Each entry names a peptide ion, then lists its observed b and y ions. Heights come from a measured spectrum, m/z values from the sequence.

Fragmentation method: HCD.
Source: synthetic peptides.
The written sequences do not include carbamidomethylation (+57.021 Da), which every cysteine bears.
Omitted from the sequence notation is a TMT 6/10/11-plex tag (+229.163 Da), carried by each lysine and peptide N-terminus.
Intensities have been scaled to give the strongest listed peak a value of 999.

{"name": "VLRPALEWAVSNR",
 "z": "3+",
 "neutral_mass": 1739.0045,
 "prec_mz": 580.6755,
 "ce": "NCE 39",
 "mzs": [159.092, 175.119, 289.162, 299.716, 329.239, 348.242, 366.693, 376.194, 383.760, 440.303, 442.323, 475.262, 504.824, 546.299, 571.801, 597.863, 633.382, 649.852, 682.916, 706.394, 726.432, 732.379, 766.514, 783.454, 861.421, 974.505, 1008.640, 1045.542, 1142.595, 1265.757],
 "intensities": [599, 729, 70, 400, 330, 30, 20, 270, 90, 80, 180, 320, 649, 579, 40, 519, 999, 40, 370, 110, 160, 589, 20, 230, 270, 100, 80, 40, 260, 40],
 "ion": ["W immonium", "y1", "y2", "b3++", "b1", "b4++", "y6++", "y3", "b5++", "b6++", "b2", "y4", "b7++", "y5", "y10++", "b8++", "b9++", "y11++", "b10++", "y12++", "b11++", "y6", "b5", "b12++", "y7", "y8", "b7", "y9", "y10", "b9"]}

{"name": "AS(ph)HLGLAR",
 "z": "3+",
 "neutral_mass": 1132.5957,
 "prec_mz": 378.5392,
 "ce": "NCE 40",
 "mzs": [175.119, 246.156, 301.207, 303.136, 359.240, 416.262, 468.206, 529.346],
 "intensities": [420, 90, 200, 20, 90, 999, 10, 260],
 "ion": ["y1", "y2", "b1", "b3++", "y3", "y4", "b2", "y5"]}

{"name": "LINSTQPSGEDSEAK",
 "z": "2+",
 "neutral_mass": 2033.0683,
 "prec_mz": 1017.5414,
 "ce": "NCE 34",
 "mzs": [343.254, 376.276, 447.313, 456.338, 570.381, 574.785, 576.355, 657.413, 663.387, 758.461, 778.414, 886.520, 907.457, 964.478, 1051.510, 1070.604, 1127.626, 1148.563, 1256.668, 1276.622, 1371.695, 1377.670, 1458.727, 1464.702, 1578.745, 1587.770, 1658.807, 1691.828],
 "intensities": [839, 410, 470, 599, 350, 30, 80, 260, 709, 310, 190, 769, 40, 140, 80, 50, 20, 999, 40, 70, 120, 80, 10, 80, 90, 40, 20, 40],
 "ion": ["b1", "y1", "y2", "b2", "b3", "y9++", "y3", "b4", "y4", "b5", "y5", "b6", "y6", "y7", "y8", "b8", "b9", "y9", "b10", "y10", "b11", "y11", "b12", "y12", "y13", "b13", "b14", "y14"]}

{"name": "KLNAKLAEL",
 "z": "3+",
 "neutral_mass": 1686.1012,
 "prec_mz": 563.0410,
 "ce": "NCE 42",
 "mzs": [132.102, 261.145, 294.218, 332.182, 350.760, 407.781, 587.428, 621.929, 678.471, 713.989, 778.511, 802.524, 814.555, 873.561, 885.592, 987.604, 1100.688],
 "intensities": [182, 39, 882, 39, 428, 999, 584, 558, 156, 104, 39, 195, 208, 195, 143, 234, 156],
 "ion": ["y1", "y2", "b1++", "y3", "b2++", "b3++", "b1", "b5++", "b6++", "b7++", "b8++", "y5", "b3", "y6", "b4", "y7", "y8"]}

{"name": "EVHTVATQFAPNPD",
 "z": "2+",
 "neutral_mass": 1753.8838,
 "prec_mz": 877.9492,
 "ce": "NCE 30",
 "mzs": [231.098, 345.140, 442.193, 484.274, 513.230, 548.303, 595.340, 621.838, 657.356, 696.388, 795.456, 866.493, 967.541, 1095.600, 1242.668, 1313.705],
 "intensities": [999, 50, 390, 130, 120, 410, 140, 539, 370, 120, 260, 240, 90, 240, 270, 450],
 "ion": ["y2", "y3", "y4", "b7++", "y5", "b8++", "b3", "b9++", "b10++", "b4", "b5", "b6", "b7", "b8", "b9", "b10"]}

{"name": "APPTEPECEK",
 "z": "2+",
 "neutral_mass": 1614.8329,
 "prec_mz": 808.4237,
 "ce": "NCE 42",
 "mzs": [301.207, 376.276, 398.260, 446.226, 505.318, 596.361, 609.797, 658.324, 665.349, 725.403, 794.392, 891.444, 1020.487, 1121.535, 1218.587, 1315.640],
 "intensities": [999, 450, 140, 190, 200, 40, 60, 240, 340, 80, 90, 889, 80, 80, 120, 170],
 "ion": ["b1", "y1", "b2", "y5++", "y2", "b4", "y8++", "y9++", "y3", "b5", "y4", "y5", "y6", "y7", "y8", "y9"]}

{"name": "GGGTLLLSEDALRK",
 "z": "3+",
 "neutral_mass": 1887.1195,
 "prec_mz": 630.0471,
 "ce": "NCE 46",
 "mzs": [266.692, 287.192, 323.234, 344.213, 358.753, 376.276, 401.235, 416.266, 480.787, 502.282, 524.303, 532.377, 580.845, 615.366, 637.388, 645.461, 693.930, 716.498, 728.450, 756.933, 831.525, 841.534, 928.567, 960.568, 1047.600, 1057.609, 1160.684, 1172.636, 1273.768, 1386.852],
 "intensities": [40, 180, 40, 120, 709, 899, 190, 120, 20, 939, 30, 30, 30, 999, 20, 20, 10, 160, 480, 20, 50, 90, 10, 30, 110, 10, 80, 60, 40, 10],
 "ion": ["y2++", "b1", "y3++", "b2", "y4++", "y1", "b3", "y5++", "y6++", "b4", "y7++", "y2", "y8++", "b5", "y9++", "y3", "y10++", "y4", "b6", "b13++", "y5", "b7", "b8", "y6", "y7", "b9", "y8", "b10", "y9", "y10"]}